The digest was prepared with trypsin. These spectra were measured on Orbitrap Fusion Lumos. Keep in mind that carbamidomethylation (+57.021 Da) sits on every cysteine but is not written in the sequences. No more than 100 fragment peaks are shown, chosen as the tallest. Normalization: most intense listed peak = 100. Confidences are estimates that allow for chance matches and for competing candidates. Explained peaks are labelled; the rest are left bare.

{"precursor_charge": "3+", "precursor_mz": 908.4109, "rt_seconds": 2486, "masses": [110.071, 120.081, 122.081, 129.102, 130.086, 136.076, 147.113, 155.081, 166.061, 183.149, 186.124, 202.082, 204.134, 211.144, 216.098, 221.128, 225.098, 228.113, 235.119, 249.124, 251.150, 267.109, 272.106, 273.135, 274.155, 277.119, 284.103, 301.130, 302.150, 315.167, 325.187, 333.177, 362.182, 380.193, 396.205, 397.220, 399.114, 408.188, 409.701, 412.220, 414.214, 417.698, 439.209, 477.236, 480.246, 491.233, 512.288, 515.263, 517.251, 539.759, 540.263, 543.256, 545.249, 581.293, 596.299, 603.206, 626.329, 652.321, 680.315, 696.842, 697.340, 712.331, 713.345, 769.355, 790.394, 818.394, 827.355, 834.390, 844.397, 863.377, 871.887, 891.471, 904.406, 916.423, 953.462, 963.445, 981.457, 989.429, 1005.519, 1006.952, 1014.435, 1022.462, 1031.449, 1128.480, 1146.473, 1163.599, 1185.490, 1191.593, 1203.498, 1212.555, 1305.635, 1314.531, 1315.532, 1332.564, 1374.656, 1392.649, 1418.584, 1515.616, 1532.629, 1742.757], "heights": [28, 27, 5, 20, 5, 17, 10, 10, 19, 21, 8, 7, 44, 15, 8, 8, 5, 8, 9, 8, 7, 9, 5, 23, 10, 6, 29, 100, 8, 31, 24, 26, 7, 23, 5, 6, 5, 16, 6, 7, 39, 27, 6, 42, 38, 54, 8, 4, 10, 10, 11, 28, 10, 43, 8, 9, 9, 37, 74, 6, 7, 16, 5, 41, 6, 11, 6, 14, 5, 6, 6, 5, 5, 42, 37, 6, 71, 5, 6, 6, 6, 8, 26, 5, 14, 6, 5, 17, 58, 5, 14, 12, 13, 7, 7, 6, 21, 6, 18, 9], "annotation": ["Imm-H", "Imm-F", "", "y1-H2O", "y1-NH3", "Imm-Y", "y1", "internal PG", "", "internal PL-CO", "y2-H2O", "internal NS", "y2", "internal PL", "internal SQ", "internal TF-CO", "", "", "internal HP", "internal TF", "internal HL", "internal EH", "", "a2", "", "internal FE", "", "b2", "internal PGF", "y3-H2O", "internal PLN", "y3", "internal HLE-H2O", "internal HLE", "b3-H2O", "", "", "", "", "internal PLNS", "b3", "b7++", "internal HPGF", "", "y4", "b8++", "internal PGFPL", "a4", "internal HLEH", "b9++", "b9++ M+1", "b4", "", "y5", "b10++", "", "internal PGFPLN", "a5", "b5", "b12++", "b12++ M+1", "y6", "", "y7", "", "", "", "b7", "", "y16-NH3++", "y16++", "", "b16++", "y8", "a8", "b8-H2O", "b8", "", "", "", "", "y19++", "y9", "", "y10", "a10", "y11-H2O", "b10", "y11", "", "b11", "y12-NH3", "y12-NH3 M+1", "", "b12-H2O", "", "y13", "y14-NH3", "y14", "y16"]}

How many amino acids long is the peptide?
Residues: 24.

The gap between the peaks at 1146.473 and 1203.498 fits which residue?
Peak-to-peak difference 57.025; matches glycine (G), residue mass 57.021.

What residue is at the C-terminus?
K, lysine.

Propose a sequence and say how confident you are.
YHLEHPGFPLNSQGDDFGMTFEGK [99%]

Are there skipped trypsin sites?
Zero missed sites.

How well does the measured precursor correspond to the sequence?
Compared with the calculated m/z (908.4113), the error amounts to -0.5 ppm.

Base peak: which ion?
Assignment for m/z 301.130: b2, i.e. the first 2 residues (YH), charge 1+.